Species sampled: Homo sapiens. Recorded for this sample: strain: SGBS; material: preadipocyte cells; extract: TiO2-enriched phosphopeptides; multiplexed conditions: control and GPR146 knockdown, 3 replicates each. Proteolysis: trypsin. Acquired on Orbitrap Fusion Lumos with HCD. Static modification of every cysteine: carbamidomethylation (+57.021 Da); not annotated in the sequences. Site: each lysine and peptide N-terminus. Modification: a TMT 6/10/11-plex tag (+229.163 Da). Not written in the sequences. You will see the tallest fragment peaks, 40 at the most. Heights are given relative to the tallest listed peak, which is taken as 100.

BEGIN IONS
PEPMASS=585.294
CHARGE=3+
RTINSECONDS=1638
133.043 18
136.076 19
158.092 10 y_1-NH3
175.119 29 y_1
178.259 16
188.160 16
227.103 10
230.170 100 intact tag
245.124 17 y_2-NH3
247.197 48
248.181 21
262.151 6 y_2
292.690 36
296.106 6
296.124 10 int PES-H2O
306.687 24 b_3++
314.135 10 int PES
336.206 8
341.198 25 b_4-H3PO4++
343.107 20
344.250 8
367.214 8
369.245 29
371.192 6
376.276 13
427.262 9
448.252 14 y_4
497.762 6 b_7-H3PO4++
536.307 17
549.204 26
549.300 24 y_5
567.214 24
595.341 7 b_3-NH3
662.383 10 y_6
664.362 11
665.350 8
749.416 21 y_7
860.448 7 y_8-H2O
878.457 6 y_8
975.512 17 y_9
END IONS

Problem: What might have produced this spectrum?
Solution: RPES(ph)PESLTSVSR - confident

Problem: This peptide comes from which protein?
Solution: Coiled-coil domain-containing protein 86 (CCDC86, Q9H6F5), residues 15 to 27.

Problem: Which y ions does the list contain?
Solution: y1, y2, y4, y5, y6, y7, y8 and y9.